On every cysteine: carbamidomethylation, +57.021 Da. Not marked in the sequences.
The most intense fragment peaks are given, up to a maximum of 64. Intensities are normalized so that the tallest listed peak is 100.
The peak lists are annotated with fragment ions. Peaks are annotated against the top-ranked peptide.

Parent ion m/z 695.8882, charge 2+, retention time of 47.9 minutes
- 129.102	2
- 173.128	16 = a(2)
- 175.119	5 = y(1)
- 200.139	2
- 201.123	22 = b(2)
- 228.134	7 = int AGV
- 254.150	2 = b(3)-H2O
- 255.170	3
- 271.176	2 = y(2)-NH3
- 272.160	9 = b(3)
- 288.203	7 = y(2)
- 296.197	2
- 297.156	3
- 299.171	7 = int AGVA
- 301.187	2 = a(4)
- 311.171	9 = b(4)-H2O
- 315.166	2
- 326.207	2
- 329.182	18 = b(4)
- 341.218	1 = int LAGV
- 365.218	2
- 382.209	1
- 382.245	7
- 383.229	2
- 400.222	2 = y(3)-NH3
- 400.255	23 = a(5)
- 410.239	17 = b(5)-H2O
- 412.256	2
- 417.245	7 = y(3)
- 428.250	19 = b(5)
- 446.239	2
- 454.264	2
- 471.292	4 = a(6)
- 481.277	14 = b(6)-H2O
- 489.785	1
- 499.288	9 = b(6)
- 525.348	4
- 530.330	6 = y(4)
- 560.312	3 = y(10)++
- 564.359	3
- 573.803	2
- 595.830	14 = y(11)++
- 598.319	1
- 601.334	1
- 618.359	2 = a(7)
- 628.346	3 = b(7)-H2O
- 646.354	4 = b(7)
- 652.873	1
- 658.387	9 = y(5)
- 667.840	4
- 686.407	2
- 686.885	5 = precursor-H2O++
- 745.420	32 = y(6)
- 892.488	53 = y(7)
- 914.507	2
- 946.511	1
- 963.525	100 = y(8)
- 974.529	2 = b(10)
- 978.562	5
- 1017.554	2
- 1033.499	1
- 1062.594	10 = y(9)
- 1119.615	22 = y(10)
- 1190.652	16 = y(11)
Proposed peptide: SLAGVAFSQLELR
Match confidence: near certain, 99%
Explained intensity: 88%; Measured neutral mass: 1389.762 Da; Residues whose order the peaks leave open: S1-L2

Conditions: Recorded for this sample: run type: standard. Frag. method: HCD. The peptides are synthetic standards.